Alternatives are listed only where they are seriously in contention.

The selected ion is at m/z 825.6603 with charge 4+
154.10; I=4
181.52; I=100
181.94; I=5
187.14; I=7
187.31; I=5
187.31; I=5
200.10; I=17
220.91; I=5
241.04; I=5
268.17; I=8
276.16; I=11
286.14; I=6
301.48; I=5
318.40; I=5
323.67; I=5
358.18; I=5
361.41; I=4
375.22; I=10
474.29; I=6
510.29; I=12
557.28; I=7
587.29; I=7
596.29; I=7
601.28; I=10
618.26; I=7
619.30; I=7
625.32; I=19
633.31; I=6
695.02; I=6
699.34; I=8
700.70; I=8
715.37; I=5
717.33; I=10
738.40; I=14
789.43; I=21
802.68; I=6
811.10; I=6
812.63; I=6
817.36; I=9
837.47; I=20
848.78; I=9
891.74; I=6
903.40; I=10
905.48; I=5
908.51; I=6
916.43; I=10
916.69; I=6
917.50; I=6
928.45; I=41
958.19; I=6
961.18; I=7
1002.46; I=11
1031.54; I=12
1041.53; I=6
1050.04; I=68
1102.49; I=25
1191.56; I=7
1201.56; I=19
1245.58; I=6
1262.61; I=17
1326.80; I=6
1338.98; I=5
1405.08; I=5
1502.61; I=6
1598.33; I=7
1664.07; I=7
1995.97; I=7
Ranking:
* AQPLM[+15.9949]MEVADVPGLLEDLVAC[+57.0215]NQSLDVVEK (85%)
* AQPLMM[+15.9949]EVADVPGLLEDLVAC[+57.0215]NQSLDVVEK (5%)
The doubt is over which residue is modified.
Precursor error: -0.4 ppm; Explained intensity: 45%; Bond coverage: 14 of 29; Species: Chlamydomonas reinhardtii; Observed mass: 3298.612 Da; Order not fixed by the main ion series: A1-Q2, P3-M5, M6-E7, A9-D10, P12-V19, S24-D26, E29-K30
Peak identities under the best match: 200.10 is b2+ | 268.17 is int PGL | 276.16 is y2+ | 286.14 is int VAD | 358.18 is int PLM[+15.9949] | 375.22 is y3+ | 474.29 is y4+ | 510.29 is int PGLLE | 557.28 is b5+ | 587.29 is y10-H2O++ | 596.29 is y10++ | 618.26 is int PLM[+15.9949]ME | 625.32 is int PGLLED | 717.33 is int PLM[+15.9949]MEV | 789.43 is y7+ | 817.36 is b7+ | 916.43 is b8+ | 917.50 is y8+ | 1031.54 is y9+ | 1041.53 is y19-NH3++ | 1050.04 is y19++ | 1102.49 is b10+ | 1191.56 is y10+ | 1201.56 is b11+ | 1245.58 is y11-NH3+ | 1262.61 is y11+

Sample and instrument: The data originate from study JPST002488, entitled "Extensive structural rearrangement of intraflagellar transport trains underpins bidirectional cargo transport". Sample source (organism): Chlamydomonas reinhardtii. Conditions of this sample: strain: CC-4422 (dhc1b-3, mt+); genotype: dhc1b-3 temperature-sensitive dynein-2 heavy chain mutant; material: cilia; treatment: 34 °C for 10 hours, in situ DSSO cross-linking; medium: Tris-acetate-phosphate (TAP); extract: DSSO cross-linked peptides, size exclusion chromatography fraction; fraction: SEC B2. Proteins were subjected to digestion with trypsin. The measurements were made on Orbitrap Eclipse.